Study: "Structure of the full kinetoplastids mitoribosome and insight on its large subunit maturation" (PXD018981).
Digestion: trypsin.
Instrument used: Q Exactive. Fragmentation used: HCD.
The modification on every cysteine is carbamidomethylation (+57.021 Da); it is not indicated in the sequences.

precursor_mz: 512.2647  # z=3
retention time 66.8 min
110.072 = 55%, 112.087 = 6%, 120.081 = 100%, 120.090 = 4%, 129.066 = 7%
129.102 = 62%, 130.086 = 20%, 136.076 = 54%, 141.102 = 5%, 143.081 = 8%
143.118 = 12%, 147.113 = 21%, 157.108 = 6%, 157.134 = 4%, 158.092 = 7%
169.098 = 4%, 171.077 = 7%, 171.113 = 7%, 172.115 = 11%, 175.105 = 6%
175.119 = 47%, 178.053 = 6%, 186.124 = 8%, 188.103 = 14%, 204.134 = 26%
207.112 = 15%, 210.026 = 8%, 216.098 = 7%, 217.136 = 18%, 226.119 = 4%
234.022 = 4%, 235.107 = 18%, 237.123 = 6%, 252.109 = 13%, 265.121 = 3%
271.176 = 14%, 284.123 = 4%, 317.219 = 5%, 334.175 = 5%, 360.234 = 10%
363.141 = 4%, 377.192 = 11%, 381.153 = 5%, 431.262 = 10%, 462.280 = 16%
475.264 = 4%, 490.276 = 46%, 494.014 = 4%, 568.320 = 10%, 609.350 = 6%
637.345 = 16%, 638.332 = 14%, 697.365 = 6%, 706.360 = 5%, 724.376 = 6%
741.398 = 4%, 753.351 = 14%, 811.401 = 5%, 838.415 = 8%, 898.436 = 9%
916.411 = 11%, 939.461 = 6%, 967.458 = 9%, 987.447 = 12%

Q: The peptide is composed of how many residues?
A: 13 residues in total.

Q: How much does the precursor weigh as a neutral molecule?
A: 1533.772 Da. Working: subtract the proton mass 1.00728 from the m/z, then multiply by 3.

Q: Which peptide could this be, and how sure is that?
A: RYGIFSNEHNIGK
Confidence in the match: confident, 99%

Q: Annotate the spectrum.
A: 110.07 Imm-H, 112.09 Imm-R-NH3, 120.08 Imm-F, 129.10 y1-H2O, 130.09 y1-NH3, 136.08 Imm-Y, 143.12 internal-GI-CO, 147.11 y1, 171.11 internal-GI, 186.12 y2-H2O, 204.13 y2, 207.11 internal-FS-CO, 235.11 internal-FS, 252.11 internal-HN, 317.22 y3, 334.18 internal-YGI, 363.14 internal-NEH-H2O, 377.19 b3, 381.15 internal-NEH, 431.26 y4, 462.28 a4, 490.28 b4, 568.32 y5, 609.35 a5, 637.35 b5, 697.37 y6, 706.36 b6-H2O, 724.38 b6, 811.40 y7, 838.42 b7, 898.44 y8, 939.46 a8, 967.46 b8
Likely also present: NTYAVAYDYDGKR (3+, m/z 512.58): 175.12 y1, 216.10 b2, 360.23 y3, 475.26 y4, 753.35 y6, 916.41 y7, 987.45 y8